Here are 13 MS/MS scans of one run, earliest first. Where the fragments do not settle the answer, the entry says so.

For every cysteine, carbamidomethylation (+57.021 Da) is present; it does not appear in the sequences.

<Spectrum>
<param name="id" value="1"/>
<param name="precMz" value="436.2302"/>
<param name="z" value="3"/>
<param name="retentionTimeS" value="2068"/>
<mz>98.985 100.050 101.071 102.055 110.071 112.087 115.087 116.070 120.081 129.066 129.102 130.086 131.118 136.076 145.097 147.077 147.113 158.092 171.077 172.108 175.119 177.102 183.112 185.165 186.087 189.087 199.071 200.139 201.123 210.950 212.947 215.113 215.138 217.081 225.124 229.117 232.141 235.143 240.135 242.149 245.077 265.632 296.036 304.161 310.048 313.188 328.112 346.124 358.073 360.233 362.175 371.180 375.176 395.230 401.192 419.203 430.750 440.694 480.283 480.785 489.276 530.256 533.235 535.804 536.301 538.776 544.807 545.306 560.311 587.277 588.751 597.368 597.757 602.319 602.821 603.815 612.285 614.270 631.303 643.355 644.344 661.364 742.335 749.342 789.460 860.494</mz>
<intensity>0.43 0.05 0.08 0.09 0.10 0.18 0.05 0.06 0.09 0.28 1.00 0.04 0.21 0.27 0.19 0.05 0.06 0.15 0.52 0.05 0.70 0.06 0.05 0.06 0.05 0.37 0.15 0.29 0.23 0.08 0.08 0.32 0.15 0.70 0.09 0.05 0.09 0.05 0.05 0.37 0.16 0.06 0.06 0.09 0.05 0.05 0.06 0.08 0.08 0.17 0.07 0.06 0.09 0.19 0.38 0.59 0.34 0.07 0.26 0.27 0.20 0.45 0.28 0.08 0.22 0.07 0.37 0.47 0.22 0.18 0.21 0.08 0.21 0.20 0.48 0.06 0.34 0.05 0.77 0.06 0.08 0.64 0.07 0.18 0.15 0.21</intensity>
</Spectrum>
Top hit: TDEVAKTAEGRK selected as M+2
Match confidence: 90%
Alternatives: none close
Modifications: none
Calculated mass: 1303.6732 Da
Bonds covered: 10 of 11
Observed mass: 1305.669 Da (M+2 peak)
Order not fixed by the main ion series: G10-R11
Fragment annotation: 147.113 (y1 +K); 360.233 (y3 +GR); 489.276 (y4 +E); 560.311 (y5 +A); 661.364 (y6 +T); 789.460 (y7 +K); 395.230 (y7²⁺); 860.494 (y8 +A); 430.750 (y8²⁺); 480.283 (y9²⁺ +V); 544.807 (y10²⁺ +E); 602.319 (y11²⁺ +D); 217.081 (b2 +TD); 346.124 (b3 +E); 129.102 (y1-H2O); 130.086 (y1-NH3); 172.108 (y3-NH3²⁺); 643.355 (y6-H2O); 644.344 (y6-NH3); 535.804 (y10-H2O²⁺); 199.071 (b2-H2O); 328.112 (b3-H2O); 189.087 (a2); 102.055 (immonium E); 112.087 (immonium R-NH3); 480.785 (y9²⁺ 13C); 536.301 (y10-H2O²⁺ 13C); 545.306 (y10²⁺ 13C); 602.821 (y11²⁺ 13C)

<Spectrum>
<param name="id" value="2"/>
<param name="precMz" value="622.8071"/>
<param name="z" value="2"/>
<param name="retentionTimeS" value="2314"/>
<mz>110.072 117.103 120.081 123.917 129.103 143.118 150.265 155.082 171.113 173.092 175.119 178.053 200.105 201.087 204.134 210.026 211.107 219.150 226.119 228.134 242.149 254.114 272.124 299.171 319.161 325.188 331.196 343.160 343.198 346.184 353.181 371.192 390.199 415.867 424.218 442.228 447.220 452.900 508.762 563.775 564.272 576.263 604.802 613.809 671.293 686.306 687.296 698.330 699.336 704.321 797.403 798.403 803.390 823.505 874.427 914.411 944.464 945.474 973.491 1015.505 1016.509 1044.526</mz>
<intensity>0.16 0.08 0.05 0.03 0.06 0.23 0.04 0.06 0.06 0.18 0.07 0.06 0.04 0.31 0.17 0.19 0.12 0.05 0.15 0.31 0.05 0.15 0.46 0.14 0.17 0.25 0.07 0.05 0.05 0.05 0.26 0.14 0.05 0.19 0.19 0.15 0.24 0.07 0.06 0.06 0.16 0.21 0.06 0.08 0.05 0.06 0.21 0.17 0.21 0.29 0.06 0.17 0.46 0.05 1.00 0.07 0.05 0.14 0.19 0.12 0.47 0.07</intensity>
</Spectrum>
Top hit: EAAVAVQEGAN(deam)GK
Match confidence: 99%
Alternatives: none close
Modifications: deamidation on N11
Calculated mass: 1243.6044 Da
Mass error: -3.9 ppm
Bonds covered: 10 of 12
Observed mass: 1243.600 Da
Order not fixed by the main ion series: E1-A2, G12-K13
Fragment annotation: 204.134 (y2 +GK); 319.161 (y3 +N(deam)); 390.199 (y4 +A); 447.220 (y5 +G); 576.263 (y6 +E); 704.321 (y7 +Q); 803.390 (y8 +V); 874.427 (y9 +A); 973.491 (y10 +V); 1044.526 (y11 +A); 201.087 (b2 +EA); 272.124 (b3 +A); 371.192 (b4 +V); 442.228 (b5 +A); 798.403 (b8 +VQE); 129.103 (y1-H2O); 686.306 (y7-H2O); 687.296 (y7-NH3); 254.114 (b3-H2O); 353.181 (b4-H2O); 424.218 (b5-H2O); 173.092 (a2); 343.198 (a4); 613.809 (p-H2O²⁺); 143.118 (AV-CO internal); 171.113 (AV internal); 228.134 (VQ internal); 242.149 (AAV internal); 299.171 (AVQ internal)

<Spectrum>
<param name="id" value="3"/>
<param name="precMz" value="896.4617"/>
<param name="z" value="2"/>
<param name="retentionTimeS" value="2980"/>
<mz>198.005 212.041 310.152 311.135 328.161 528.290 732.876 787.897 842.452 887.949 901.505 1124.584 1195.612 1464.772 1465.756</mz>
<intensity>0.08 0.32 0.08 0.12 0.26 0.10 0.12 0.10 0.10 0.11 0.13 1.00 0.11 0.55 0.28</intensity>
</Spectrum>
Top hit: QAQPATAPNATAAAPNAAR
Match confidence: 90%
Alternatives: none close
Modifications: none
Calculated mass: 1790.9024 Da
Mass error: +3.6 ppm
Bonds covered: 5 of 18
Observed mass: 1790.909 Da
Order not fixed by the main ion series: Q1-Q3, P4-T6, P8-A10, T11-A14, P15-R19
Fragment annotation: 528.290 (y5); 842.452 (y9); 1124.584 (y12 +PNA); 1195.612 (y13 +A); 1464.772 (y16 +PAT); 732.876 (y16²⁺); 328.161 (b3 +QAQ); 787.897 (y17-H2O²⁺); 310.152 (b3-H2O); 311.135 (b3-NH3); 887.949 (p-NH3²⁺)

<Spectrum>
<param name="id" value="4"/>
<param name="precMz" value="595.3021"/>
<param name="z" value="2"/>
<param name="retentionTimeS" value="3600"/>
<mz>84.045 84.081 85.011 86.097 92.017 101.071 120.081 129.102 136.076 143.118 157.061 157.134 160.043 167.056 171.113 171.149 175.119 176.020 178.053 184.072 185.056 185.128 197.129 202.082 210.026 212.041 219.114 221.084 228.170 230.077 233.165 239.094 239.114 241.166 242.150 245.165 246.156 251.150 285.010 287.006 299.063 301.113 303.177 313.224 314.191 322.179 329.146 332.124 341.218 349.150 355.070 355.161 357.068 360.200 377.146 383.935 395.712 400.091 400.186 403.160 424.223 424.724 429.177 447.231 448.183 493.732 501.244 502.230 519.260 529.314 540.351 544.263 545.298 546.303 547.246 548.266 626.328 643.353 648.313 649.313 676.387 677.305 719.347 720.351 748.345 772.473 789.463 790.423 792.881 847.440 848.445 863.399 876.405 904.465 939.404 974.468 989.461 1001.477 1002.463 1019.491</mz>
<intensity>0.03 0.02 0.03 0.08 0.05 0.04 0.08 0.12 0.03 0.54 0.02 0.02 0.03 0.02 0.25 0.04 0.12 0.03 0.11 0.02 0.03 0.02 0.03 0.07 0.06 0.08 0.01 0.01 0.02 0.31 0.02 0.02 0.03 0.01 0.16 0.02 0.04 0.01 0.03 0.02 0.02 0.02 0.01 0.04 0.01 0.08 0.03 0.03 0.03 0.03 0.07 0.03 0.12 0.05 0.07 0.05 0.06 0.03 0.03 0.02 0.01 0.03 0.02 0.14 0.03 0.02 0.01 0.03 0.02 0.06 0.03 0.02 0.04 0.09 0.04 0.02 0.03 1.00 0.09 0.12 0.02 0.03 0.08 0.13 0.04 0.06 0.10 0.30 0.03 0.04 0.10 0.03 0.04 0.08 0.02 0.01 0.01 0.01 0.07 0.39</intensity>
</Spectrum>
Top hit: AVN(deam)NFPVSGQR
Match confidence: 98%
Alternatives: none close
Modifications: deamidation on N3
Calculated mass: 1188.5887 Da
Mass error: +0.8 ppm
Bonds covered: 9 of 10
Observed mass: 1188.590 Da
Order not fixed by the main ion series: A1-V2
Fragment annotation: 175.119 (y1 +R); 303.177 (y2 +Q); 360.200 (y3 +G); 447.231 (y4 +S); 546.303 (y5 +V); 643.353 (y6 +P); 322.179 (y6²⁺); 790.423 (y7 +F); 395.712 (y7²⁺); 904.465 (y8 +N); 1019.491 (y9 +N(deam)); 171.113 (b2 +AV); 400.186 (b4 +N(deam)N); 626.328 (y6-NH3); 1001.477 (y9-H2O); 1002.463 (y9-NH3); 501.244 (y9-H2O²⁺); 143.118 (a2); 197.129 (PV internal); 202.082 (N(deam)N-CO internal); 230.077 (N(deam)N internal); 329.146 (VN(deam)N internal); 377.146 (N(deam)NF internal); 84.045 (immonium Q-NH3); 101.071 (immonium Q); 120.081 (immonium F)

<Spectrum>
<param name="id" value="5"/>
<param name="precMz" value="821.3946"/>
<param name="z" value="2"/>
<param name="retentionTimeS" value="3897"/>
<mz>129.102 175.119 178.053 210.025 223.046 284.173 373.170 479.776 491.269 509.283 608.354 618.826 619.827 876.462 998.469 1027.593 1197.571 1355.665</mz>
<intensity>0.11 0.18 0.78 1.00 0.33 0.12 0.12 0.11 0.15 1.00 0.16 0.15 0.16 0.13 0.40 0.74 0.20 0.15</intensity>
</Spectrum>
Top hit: DGISAAQMSGDVPQHK selected as M+1
Match confidence: 90%
Alternatives: none close
Modifications: none
Calculated mass: 1639.7624 Da
Bonds covered: 6 of 15
Observed mass: 1640.775 Da (M+1 peak)
Order not fixed by the main ion series: D1-S4, A6-Q7, M8-D11, P13-Q14, H15-K16
Fragment annotation: 284.173 (y2 +HK); 509.283 (y4 +PQ); 608.354 (y5 +V); 998.469 (y9); 1197.571 (y11 +AQ); 373.170 (b4); 129.102 (y1-H2O); 491.269 (y4-H2O)

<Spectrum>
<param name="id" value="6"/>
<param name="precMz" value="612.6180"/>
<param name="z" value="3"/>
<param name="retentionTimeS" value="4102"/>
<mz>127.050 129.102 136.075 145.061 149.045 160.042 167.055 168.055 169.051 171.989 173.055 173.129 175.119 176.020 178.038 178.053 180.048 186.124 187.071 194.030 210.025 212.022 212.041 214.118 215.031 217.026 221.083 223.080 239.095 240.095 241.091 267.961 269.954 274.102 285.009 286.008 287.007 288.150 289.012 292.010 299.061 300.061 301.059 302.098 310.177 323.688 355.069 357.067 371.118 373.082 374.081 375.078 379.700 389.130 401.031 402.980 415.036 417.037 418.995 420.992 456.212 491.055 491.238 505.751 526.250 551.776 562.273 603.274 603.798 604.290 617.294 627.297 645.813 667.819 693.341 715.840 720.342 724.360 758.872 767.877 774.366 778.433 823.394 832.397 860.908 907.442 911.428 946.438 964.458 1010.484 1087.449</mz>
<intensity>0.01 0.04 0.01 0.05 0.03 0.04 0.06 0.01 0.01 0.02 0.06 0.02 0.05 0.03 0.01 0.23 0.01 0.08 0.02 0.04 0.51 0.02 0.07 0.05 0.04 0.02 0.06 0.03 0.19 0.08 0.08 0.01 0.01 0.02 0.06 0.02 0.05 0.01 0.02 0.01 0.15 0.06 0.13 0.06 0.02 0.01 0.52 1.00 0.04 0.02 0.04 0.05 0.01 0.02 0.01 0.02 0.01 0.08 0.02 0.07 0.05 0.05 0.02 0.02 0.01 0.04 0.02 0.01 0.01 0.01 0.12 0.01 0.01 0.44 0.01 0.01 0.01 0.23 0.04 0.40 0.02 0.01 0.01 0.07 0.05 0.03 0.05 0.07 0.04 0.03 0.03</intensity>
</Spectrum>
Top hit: N(deam)GESLTMRPEGTAGCVR
Match confidence: 99%
Alternatives: none close
Modifications: deamidation on N1
Calculated mass: 1834.8302 Da
Mass error: +1.1 ppm
Bonds covered: 12 of 16
Observed mass: 1834.832 Da
Order not fixed by the main ion series: P9-E10, G11-T12, G14-V16
Fragment annotation: 175.119 (y1 +R); 491.238 (y4 +GCV); 562.273 (y5 +A); 720.342 (y7 +GT); 946.438 (y9 +PE); 551.776 (y10²⁺ +R); 617.294 (y11²⁺ +M); 667.819 (y12²⁺ +T); 724.360 (y13²⁺ +L); 767.877 (y14²⁺ +S); 832.397 (y15²⁺ +E); 860.908 (y16²⁺ +G); 173.055 (b2 +N(deam)G); 302.098 (b3 +E); 389.130 (b4 +S); 715.840 (y13-NH3²⁺); 758.872 (y14-H2O²⁺); 823.394 (y15-H2O²⁺); 371.118 (b4-H2O); 145.061 (a2); 274.102 (a3)

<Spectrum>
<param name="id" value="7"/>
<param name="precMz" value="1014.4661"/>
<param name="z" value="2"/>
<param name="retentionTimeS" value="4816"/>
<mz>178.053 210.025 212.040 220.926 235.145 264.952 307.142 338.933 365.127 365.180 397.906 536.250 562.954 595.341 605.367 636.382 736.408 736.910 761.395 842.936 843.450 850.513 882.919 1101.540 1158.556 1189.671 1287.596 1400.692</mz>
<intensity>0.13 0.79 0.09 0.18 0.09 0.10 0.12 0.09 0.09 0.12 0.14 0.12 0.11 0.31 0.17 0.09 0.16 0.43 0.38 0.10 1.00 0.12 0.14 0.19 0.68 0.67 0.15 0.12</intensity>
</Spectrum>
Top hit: VYGCFLEGPENPKSAACK selected as M+1
Match confidence: 90%
Alternatives: none close
Modifications: only the fixed ones
Calculated mass: 2025.9288 Da
Bonds covered: 8 of 17
Observed mass: 2026.918 Da (M+1 peak)
Order not fixed by the main ion series: V1-Y2, G3-F5, P9-N11, P12-K13, S14-A16, C17-K18
Fragment annotation: 307.142 (y2 +CK); 536.250 (y5 +SAA); 761.395 (y7 +PK); 1101.540 (y10 +PEN); 1158.556 (y11 +G); 1287.596 (y12 +E); 1400.692 (y13 +L); 882.919 (y16²⁺ +GCF); 235.145 (a2); 365.127 (GCF internal)

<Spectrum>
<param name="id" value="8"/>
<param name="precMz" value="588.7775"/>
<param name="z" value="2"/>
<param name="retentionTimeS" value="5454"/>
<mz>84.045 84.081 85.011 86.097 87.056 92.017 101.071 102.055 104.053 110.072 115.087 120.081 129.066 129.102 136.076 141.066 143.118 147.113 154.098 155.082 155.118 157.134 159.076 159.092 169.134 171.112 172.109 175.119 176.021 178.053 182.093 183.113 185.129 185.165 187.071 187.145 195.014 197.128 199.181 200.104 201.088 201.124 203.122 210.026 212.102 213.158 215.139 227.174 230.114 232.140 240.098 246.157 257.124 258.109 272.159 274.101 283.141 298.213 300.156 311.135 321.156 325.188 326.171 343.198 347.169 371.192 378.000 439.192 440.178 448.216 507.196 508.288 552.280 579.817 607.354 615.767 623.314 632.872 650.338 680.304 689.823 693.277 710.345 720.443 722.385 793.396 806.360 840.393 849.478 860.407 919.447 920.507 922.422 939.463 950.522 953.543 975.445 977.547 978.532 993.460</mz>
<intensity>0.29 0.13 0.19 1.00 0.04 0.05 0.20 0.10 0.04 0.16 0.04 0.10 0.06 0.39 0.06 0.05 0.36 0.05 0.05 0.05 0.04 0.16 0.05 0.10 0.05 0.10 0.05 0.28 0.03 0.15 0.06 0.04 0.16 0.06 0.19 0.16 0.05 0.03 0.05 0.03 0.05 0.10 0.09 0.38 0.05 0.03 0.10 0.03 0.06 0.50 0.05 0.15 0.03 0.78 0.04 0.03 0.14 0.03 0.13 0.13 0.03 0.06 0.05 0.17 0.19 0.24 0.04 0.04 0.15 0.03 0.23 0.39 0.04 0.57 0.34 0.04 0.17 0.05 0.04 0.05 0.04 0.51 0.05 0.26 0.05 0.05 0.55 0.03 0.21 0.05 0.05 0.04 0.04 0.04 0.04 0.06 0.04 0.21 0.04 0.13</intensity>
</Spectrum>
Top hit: ADALLWCN(deam)GR
Match confidence: 99%
Alternatives: none close
Modifications: deamidation on N8
Calculated mass: 1175.5393 Da
Mass error: +0.9 ppm
Bonds covered: 8 of 9
Observed mass: 1175.540 Da
Order not fixed by the main ion series: A1-D2
Fragment annotation: 175.119 (y1 +R); 232.140 (y2 +G); 347.169 (y3 +N(deam)); 507.196 (y4 +C); 693.277 (y5 +W); 806.360 (y6 +L); 919.447 (y7 +L); 187.071 (b2 +AD); 258.109 (b3 +A); 371.192 (b4 +L); 240.098 (b3-H2O); 159.076 (a2); 230.114 (a3); 343.198 (a4); 298.213 (ALL internal); 300.156 (DAL internal); 86.097 (immonium L/I); 159.092 (immonium W)

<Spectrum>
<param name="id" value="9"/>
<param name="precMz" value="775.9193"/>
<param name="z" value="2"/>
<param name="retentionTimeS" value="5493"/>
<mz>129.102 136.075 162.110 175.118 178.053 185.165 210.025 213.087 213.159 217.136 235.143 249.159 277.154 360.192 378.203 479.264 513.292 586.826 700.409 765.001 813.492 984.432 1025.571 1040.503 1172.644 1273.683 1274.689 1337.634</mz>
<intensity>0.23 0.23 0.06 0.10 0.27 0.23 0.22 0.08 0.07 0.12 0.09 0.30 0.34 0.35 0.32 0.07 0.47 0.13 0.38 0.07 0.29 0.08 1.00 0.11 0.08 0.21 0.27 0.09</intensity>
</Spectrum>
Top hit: LYTFPDLPAKTQR selected as M+1
Match confidence: 90%
Alternatives: none close
Modifications: none
Calculated mass: 1548.8300 Da
Bonds covered: 6 of 12
Observed mass: 1549.824 Da (M+1 peak)
Order not fixed by the main ion series: L1-Y2, P5-D6, P8-Q12
Fragment annotation: 175.118 (y1 +R); 700.409 (y6); 813.492 (y7 +L); 1025.571 (y9 +PD); 513.292 (y9²⁺); 1172.644 (y10 +F); 586.826 (y10²⁺); 1273.683 (y11 +T); 277.154 (b2 +LY); 378.203 (b3 +T); 360.192 (b3-H2O); 249.159 (a2); 213.087 (PD internal); 136.075 (immonium Y); 1274.689 (y11 13C)

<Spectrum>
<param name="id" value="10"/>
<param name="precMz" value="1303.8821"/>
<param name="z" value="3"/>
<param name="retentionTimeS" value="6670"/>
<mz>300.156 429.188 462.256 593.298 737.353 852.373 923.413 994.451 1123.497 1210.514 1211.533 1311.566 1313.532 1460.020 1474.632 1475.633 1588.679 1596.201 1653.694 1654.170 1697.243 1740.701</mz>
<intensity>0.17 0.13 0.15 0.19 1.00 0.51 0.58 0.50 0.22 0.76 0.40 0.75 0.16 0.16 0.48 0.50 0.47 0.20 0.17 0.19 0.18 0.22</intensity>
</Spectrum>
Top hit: VAEESSN(deam)GWNNAGTGHSAFCELNYTSEAADGSMDISK selected as M+2
Match confidence: 60%
Alternatives: VAEESSNGWN(deam)NAGTGHSAFCELNYTSEAADGSMDISK selected as M+2, 10%; VAEESSNGWNN(deam)AGTGHSAFCELNYTSEAADGSMDISK selected as M+2, 10%
Observed mass: 3908.624 Da (M+2 peak)
Fragment annotation, taking the likeliest candidate: 462.256 (y4); 593.298 (y5 +M); 737.353 (y7 +GS); 852.373 (y8 +D); 923.413 (y9 +A); 994.451 (y10 +A); 1123.497 (y11 +E); 1210.514 (y12 +S); 1311.566 (y13 +T); 1474.632 (y14 +Y); 1588.679 (y15 +N); 300.156 (b3 +VAE); 1475.633 (y14 13C)

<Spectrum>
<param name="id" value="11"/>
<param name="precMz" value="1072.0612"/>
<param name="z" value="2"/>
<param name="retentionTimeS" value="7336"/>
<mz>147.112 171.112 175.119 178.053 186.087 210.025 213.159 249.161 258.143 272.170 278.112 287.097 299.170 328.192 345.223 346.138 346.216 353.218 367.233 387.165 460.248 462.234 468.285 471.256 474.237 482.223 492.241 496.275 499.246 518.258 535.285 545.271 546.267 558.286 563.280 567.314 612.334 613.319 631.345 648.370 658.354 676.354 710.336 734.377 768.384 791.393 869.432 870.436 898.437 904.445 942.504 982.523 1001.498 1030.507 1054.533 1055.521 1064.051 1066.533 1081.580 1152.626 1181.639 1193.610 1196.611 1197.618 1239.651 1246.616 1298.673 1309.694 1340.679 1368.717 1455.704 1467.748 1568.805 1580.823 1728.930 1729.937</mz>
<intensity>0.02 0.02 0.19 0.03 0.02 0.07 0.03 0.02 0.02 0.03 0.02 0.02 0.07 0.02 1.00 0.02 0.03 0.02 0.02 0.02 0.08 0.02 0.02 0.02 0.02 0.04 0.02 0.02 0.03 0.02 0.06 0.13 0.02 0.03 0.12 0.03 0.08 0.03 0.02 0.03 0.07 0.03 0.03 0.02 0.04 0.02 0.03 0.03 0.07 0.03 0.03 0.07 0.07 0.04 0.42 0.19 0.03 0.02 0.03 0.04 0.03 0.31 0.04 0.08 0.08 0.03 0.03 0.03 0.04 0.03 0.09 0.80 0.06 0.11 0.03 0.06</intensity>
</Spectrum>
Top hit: ALTGGYLPMSAVLTTETVYR
Match confidence: 80%
Alternatives: ALTGGYLPMSAVLTSETIYR, 10%
Observed mass: 2142.108 Da
Fragment annotation, taking the likeliest candidate: 175.119 (y1 +R); 768.384 (y6); 869.432 (y7 +T); 982.523 (y8 +L); 1081.580 (y9 +V); 1152.626 (y10 +A); 1239.651 (y11 +S); 1467.748 (y13 +PM); 734.377 (y13²⁺); 1580.823 (y14 +L); 563.280 (b6); 676.354 (b7 +L); 904.445 (b9 +PM); 545.271 (b6-H2O); 658.354 (b7-H2O); 535.285 (a6); 648.370 (a7); 258.143 (SAV internal); 278.112 (GGY internal); 387.165 (PMSA internal); 870.436 (y7 13C)

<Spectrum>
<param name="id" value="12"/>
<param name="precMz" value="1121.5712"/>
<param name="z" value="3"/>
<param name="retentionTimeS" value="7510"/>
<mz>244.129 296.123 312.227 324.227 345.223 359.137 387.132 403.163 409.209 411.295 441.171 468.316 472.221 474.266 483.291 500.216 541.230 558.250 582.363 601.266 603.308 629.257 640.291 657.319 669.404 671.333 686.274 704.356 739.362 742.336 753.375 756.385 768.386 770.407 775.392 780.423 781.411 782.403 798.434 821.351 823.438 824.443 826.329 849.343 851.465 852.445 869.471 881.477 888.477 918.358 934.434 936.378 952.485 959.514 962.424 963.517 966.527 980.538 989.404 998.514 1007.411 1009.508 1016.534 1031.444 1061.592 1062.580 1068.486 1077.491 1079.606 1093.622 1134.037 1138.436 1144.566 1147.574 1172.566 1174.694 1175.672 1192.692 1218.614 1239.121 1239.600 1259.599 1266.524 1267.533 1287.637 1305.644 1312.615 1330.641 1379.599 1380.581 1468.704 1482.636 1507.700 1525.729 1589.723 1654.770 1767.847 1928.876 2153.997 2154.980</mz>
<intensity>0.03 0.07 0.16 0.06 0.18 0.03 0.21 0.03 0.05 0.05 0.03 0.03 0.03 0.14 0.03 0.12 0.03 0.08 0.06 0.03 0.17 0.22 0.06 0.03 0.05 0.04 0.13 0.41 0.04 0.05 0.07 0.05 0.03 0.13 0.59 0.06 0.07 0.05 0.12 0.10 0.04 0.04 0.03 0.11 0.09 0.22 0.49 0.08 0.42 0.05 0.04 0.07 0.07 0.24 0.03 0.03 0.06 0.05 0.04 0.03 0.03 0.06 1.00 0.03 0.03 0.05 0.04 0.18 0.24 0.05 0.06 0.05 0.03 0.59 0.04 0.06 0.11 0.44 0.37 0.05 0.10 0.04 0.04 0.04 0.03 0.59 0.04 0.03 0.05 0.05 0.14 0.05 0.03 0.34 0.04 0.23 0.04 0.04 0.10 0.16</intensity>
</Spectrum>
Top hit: VVIVGNSEAPILP(ox)ECIEGYSAMGALATEEGLR selected as M+1
Match confidence: 90%
Alternatives: none close
Modifications: oxidation on P13
Calculated mass: 3360.6581 Da
Bonds covered: 24 of 31
Observed mass: 3361.692 Da (M+1 peak)
Order not fixed by the main ion series: V1-I3, S7-E8, P13-C15, G30-R32
Fragment annotation: 345.223 (y3 +GLR); 474.266 (y4 +E); 603.308 (y5 +E); 704.356 (y6 +T); 775.392 (y7 +A); 888.477 (y8 +L); 959.514 (y9 +A); 1016.534 (y10 +G); 1147.574 (y11 +M); 1218.614 (y12 +A); 1305.644 (y13 +S); 1468.704 (y14 +Y); 1525.729 (y15 +G); 1654.770 (y16 +E); 1767.847 (y17 +I); 312.227 (b3 +VVI); 411.295 (b4 +V); 468.316 (b5 +G); 582.363 (b6 +N); 798.434 (b8 +SE); 869.471 (b9 +A); 966.527 (b10 +P); 1079.606 (b11 +I); 1192.692 (b12 +L); 1287.637 (y13-H2O); 780.423 (b8-H2O); 781.411 (b8-NH3); 851.465 (b9-H2O); 852.445 (b9-NH3); 1061.592 (b11-H2O); 1062.580 (b11-NH3); 1175.672 (b12-NH3); 324.227 (PIL internal); 403.163 (ECI internal)

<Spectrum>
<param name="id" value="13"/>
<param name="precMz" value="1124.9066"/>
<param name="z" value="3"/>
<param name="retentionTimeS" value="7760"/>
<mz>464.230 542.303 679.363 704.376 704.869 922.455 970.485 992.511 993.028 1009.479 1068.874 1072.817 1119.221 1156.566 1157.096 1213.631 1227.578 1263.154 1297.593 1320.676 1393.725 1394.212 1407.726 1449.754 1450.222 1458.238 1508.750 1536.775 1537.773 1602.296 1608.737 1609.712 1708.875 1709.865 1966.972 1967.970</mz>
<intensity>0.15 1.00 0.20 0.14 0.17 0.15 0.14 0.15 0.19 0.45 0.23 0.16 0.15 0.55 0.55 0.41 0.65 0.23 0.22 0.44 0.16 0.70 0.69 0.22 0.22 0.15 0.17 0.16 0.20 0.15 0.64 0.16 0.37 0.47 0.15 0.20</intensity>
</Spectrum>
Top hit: AVEGTQFDVLN(deam)DVFKGPTLIAFSNEHPGAAAR
Match confidence: 70%
Alternatives: none close
Observed mass: 3371.698 Da
Fragment annotation: 542.303 (y6); 679.363 (y7 +H); 922.455 (y9 +NE); 1009.479 (y10 +S); 1156.566 (y11 +F); 1227.578 (y12 +A); 1708.875 (y17); 992.511 (y19²⁺ +FK); 1157.096 (y22²⁺ +N(deam)DV); 1213.631 (y23²⁺ +L); 1263.154 (y24²⁺ +V); 1320.676 (y25²⁺ +D); 1394.212 (y26²⁺ +F); 1458.238 (y27²⁺ +Q); 1508.750 (y28²⁺ +T); 1536.775 (y15-H2O); 1537.773 (y15-NH3); 1119.221 (p-NH3³⁺); 1709.865 (y17 13C)

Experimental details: The biological material was derived from Pseudomonas aeruginosa PAO1. Cells lysed by sonication; protein precipitated with ammonium acetate in methanol, reduced, alkylated and digested with trypsin; nanoLC-MS/MS on an EASY-nLC 1000 with a Q Exactive Plus, label-free shotgun proteomics. Proteins were proteolysed with trypsin.